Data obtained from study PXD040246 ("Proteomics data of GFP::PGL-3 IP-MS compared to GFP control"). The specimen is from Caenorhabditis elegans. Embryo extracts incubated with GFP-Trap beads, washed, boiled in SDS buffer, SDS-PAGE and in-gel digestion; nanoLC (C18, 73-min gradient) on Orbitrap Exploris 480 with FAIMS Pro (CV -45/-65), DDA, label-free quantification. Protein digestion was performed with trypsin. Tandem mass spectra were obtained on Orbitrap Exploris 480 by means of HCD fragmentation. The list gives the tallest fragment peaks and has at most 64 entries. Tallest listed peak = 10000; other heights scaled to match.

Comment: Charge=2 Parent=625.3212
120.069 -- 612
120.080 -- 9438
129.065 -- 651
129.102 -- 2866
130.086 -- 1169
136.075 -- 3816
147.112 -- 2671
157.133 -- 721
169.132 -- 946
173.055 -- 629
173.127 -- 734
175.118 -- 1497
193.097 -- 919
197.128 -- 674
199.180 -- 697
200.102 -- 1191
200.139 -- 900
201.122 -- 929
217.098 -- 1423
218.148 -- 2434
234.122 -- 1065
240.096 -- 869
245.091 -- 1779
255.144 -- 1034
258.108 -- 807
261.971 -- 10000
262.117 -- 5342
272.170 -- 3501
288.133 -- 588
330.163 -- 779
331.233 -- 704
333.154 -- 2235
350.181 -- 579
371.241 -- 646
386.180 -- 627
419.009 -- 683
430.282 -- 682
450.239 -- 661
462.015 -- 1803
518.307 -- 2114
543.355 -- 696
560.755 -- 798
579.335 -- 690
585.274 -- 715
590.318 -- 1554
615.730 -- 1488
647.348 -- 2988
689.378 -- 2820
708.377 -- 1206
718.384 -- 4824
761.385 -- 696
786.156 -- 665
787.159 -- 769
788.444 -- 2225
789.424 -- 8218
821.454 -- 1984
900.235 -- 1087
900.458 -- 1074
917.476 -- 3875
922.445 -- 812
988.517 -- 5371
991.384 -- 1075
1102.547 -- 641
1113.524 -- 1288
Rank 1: FNAQAAEFVPR (very high, 99%)
Modifications: none; Precursor error: +2.2 ppm; Matched intensity: 50%; Backbone bonds with an ion: 9 of 10; Protein's organism: Caenorhabditis elegans; Measured neutral mass: 1248.628 Da
Fragment assignments: F immonium 120.080; internal VP-CO 169.132; y1 175.118; internal VP 197.128; internal AQ 200.102; a2 234.122; b2-NH3 245.091; y2-NH3 255.144; b2 262.117; y2 272.170; b3 333.154; y3 371.241; y8-H2O 2+ 450.239; y4 518.307; b6-H2O 585.274; y5 647.348; y6 718.384; y7 789.424; y8-NH3 900.458; y8 917.476; y9 988.517